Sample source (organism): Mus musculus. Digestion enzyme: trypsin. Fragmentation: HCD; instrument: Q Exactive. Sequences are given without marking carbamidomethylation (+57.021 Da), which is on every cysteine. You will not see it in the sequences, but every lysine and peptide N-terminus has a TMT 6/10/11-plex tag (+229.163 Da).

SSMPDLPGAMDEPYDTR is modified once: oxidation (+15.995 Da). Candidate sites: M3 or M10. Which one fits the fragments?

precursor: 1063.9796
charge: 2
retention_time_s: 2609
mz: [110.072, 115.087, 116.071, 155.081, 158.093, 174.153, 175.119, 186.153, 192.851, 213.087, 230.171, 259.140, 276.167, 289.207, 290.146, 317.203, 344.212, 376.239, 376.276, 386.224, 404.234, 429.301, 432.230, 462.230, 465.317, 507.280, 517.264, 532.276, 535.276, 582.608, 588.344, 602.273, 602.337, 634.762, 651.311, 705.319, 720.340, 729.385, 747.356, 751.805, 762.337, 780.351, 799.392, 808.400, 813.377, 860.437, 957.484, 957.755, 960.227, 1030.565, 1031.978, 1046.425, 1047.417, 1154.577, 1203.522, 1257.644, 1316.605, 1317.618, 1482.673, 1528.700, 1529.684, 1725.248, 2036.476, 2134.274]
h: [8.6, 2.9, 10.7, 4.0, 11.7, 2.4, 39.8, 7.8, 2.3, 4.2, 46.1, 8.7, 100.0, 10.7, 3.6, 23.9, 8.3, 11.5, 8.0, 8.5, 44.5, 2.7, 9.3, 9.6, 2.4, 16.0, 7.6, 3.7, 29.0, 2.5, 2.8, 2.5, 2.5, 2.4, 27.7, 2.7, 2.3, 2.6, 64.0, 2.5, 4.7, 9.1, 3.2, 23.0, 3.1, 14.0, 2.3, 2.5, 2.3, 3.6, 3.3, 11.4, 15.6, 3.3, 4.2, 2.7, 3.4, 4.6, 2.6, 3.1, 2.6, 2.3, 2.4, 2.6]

Evidence: b3 at 535.276, b5 at 747.356 and b6 at 860.437. Fits M10. Does not fit M3. site: M10 | peptide: SSMPDLPGAM[Oxidation]DEPYDTR.

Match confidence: very high
Fragment assignments:
276.167: y2
747.356: b5
230.171: cleaved tag
404.234: b2
175.119: y1
535.276: b3
651.311: y5
317.203: b1
507.280: a3
860.437: b6
158.093: y1-NH3
376.239: a2
289.207: a1
780.351: y6
259.140: y2-NH3
386.224: b2-H2O
517.264: b3-H2O
762.337: y6-H2O
1317.618: y12-CH4SO iso1
1203.522: y11-CH4SO
213.087: int(PD)
155.081: int(PG)
1316.605: y12-CH4SO
1031.978: parent-CH4SO^2
1528.700: y14-CH4SO
957.484: b7